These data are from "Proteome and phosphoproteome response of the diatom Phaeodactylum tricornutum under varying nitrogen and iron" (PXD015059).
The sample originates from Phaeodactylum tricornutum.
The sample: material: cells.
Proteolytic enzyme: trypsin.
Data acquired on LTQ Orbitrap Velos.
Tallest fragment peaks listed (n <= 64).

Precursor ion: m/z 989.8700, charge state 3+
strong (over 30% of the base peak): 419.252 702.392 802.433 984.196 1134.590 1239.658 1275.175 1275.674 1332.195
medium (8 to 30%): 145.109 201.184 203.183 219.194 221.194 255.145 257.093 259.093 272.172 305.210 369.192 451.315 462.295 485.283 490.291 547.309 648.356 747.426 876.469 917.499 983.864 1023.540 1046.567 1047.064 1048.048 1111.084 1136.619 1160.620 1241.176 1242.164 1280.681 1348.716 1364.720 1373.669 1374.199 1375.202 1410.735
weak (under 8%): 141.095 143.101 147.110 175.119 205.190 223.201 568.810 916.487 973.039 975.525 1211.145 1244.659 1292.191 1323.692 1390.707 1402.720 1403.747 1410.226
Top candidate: [+304.2054]-NAGTVEFLIDAELRPYFIEVNPR
Chance of being right: 0.99
Elemental formula: C129[13C]7H211N34[15N]O39 | Calculated monoisotopic mass: 2966.5809 Da | Error: +2.5 ppm | Explained intensity: 67% | Bonds covered: 14 of 22 | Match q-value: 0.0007 | Organism: Phaeodactylum tricornutum | Precursor neutral mass: 2966.588 Da | Residues whose order the peaks leave open: I9-D10, A11-E12, L13-R14, P15-E19, V20-N21
Assigned peaks:
y1 175.119
y2 272.172
y4 485.283
y9 1134.590
y11^2 702.392
y13^2 802.433
y15^2 916.487
y16^2 973.039
y17^2 1046.567
y18^2 1111.084
y19^2 1160.620
y20^2 1211.145
y21^2 1239.658
y22^2 1275.175
b1 419.252
b2 490.291
b3 547.309
b4 648.356
b5 747.426
b6 876.469
b7 1023.540
b8 1136.619
b10 1364.720
b14^2 917.499
b19^2 1242.164
b21^2 1348.716
y2-NH3 255.145
y3-NH3 369.192
a2 462.295
precursor-H2O^3 983.864
precursor-NH3^3 984.196
whole tag 305.210
y17^2+i 1047.064
y22^2+i 1275.674